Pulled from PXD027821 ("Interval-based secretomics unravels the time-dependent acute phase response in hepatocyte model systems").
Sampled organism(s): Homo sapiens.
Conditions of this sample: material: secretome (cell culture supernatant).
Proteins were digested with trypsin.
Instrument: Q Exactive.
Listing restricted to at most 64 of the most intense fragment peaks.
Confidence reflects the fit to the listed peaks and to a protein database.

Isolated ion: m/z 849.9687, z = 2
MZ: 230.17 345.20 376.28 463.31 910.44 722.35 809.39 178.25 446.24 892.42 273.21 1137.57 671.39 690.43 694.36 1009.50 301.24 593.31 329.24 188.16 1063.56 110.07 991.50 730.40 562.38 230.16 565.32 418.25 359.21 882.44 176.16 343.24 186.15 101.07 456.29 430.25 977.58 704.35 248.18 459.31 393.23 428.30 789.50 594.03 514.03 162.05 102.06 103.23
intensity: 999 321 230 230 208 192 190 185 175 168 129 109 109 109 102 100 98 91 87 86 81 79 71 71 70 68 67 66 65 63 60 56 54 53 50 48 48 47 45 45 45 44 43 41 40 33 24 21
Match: (+229.16)-DTFESTVQVSK(+229.16)
Confidence in the match: 0.99
Modified residues: a TMT 6/10/11-plex tag on the N-terminus and a TMT 6/10/11-plex tag on K11
Monoisotopic mass: 1697.9242 Da
Error: -0.8 ppm
Bond coverage: 10 of 10
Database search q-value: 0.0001
Protein match: Phosphatidylinositol-3,5-bisphosphate 3-phosphatase MTMR14 (MTMR14, Q8NCE2)
Residues: 102-112
Protein's organism: Homo sapiens
Assignments: 376.28 is y1 +K(+229.16), 463.31 is y2 +S, 562.38 is y3 +V, 690.43 is y4 +Q, 789.50 is y5 +V, 977.58 is y7 +ST, 345.20 is b1 +(+229.16)-D, 446.24 is b2 +T, 593.31 is b3 +F, 722.35 is b4 +E, 809.39 is b5 +S, 910.44 is b6 +T, 1009.50 is b7 +V, 1137.57 is b8 +Q, 704.35 is b4-18, 892.42 is b6-18, 991.50 is b7-18, 418.25 is a2, 565.32 is a3, 694.36 is a4, 882.44 is a6, 101.07 is Imm-Q, 102.06 is Imm-E, 230.17 is cleaved tag